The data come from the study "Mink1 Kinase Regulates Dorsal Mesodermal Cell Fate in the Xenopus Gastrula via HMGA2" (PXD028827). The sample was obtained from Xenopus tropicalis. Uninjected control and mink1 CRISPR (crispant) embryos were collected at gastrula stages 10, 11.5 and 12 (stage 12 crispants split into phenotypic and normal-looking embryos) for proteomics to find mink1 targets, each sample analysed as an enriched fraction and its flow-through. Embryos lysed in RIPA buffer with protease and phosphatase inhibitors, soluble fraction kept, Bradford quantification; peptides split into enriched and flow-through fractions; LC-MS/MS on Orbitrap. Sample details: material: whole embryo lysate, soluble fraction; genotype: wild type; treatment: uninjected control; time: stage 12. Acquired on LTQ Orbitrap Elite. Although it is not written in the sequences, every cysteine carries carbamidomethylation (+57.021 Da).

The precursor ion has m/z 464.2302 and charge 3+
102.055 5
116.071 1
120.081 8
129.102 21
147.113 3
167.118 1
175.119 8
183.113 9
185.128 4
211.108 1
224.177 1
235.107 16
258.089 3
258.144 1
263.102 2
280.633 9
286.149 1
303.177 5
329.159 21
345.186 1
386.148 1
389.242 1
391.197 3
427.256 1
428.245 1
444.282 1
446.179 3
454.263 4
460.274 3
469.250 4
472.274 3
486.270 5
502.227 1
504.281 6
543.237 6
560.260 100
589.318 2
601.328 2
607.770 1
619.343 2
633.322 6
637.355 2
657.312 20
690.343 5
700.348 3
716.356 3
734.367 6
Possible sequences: {"N(deam)FKIETPPCQR": "very strong, 99%"}
Modifications: deamidation on N1 | Theoretical neutral mass: 1389.6711 Da | Precursor mass error: -1.7 ppm | Explained intensity: 76% | Backbone bonds with an ion: 8 of 10 | Observed mass: 1389.669 Da
Marked peaks:
102.055 5 imm E
116.071 1 ?
120.081 8 imm F
129.102 21 ?
147.113 3 ?
167.118 1 ?
175.119 8 y1+
183.113 9 ?
185.128 4 ?
211.108 1 ?
224.177 1 ?
235.107 16 a2+
258.089 3 PC internal
258.144 1 ?
263.102 2 b2+
280.633 9 y4++
286.149 1 y2-NH3+
303.177 5 y2+
329.159 21 y5++
345.186 1 ?
386.148 1 PCQ internal
389.242 1 ?
391.197 3 b3+
427.256 1 ?
428.245 1 ?
444.282 1 ?
446.179 3 y3-NH3+
454.263 4 ?
460.274 3 ?
469.250 4 ?
472.274 3 KIET internal
486.270 5 b4-H2O+
502.227 1 ?
504.281 6 b4+
543.237 6 y4-NH3+
560.260 100 y4+
589.318 2 ?
601.328 2 ?
607.770 1 ?
619.343 2 ?
633.322 6 b5+
637.355 2 ?
657.312 20 y5+
690.343 5 ?
700.348 3 ?
716.356 3 b6-H2O+
734.367 6 b6+